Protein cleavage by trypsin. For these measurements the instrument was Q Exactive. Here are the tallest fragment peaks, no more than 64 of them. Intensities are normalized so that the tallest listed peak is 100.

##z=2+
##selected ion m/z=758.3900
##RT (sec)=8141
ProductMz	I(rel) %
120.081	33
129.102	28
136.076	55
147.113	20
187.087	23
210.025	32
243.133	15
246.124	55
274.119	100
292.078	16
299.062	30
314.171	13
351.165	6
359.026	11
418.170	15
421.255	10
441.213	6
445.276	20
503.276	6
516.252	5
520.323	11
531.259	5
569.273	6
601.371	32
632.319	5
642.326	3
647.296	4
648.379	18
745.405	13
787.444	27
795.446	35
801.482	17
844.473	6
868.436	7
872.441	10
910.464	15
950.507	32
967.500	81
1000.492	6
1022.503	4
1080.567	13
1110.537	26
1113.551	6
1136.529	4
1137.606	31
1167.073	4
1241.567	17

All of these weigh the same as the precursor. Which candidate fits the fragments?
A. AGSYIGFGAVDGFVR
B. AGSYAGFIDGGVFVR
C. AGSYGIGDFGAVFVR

Option C, AGSYGIGDFGAVFVR.

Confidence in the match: 0.90
Marked peaks: Imm-F = 120.081; Imm-Y = 136.076; b5-H2O = 418.170; y3 = 421.255; y4 = 520.323; b6-H2O = 531.259; y12-NH3²⁺ = 642.326; y6 = 648.379; y7 = 795.446; y8 = 910.464; y9 = 967.500; y10 = 1080.567; y11 = 1137.606
Likely also present: SWMC(cam)YWGVNALK (2+), giving y1 = 147.113; b2 = 274.119; y4 = 445.276; y7 = 787.444; y8 = 950.507; y9 = 1110.537; y10 = 1241.567